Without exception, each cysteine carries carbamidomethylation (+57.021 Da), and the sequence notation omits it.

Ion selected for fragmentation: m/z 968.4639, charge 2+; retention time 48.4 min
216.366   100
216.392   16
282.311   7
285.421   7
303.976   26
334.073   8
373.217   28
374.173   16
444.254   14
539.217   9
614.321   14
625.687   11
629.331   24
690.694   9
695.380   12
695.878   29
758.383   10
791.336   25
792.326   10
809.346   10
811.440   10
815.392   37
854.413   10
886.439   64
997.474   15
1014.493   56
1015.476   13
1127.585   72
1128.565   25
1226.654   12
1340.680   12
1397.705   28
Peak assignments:
mz,ion
373.22,y3
374.17,b3-H2O
444.25,y4
539.22,b4
629.33,y6
758.38,y7
791.34,b7-H2O
792.33,b7-NH3
809.35,b7
815.39,y8
854.41,y16^2
886.44,y9
997.47,y10-NH3
1014.49,y10
1127.59,y11
1226.65,y12
1340.68,y13
1397.71,y14
What it could be: {"EVYM(ox)GNVLQAGEGQAPTR": "firm, 99%"}
Calculated monoisotopic mass: 1934.9156 Da; Mass error: -1.2 ppm; Intensity explained: 61%; Cleavages seen: 12 of 17; Protein's organism: Danio rerio; Residues the ladder does not order: E1-V2, Y3-M4, G13-Q14, P16-R18

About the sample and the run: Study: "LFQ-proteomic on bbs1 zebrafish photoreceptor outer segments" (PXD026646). The biological material was derived from Danio rerio. Sample details: material: photoreceptor outer segments (retina); genotype: wild type sibling; time: adult, 5 months; extract: sucrose gradient enriched outer segments. The sample was digested using trypsin. MS2 spectra: HCD, acquired on Q Exactive HF.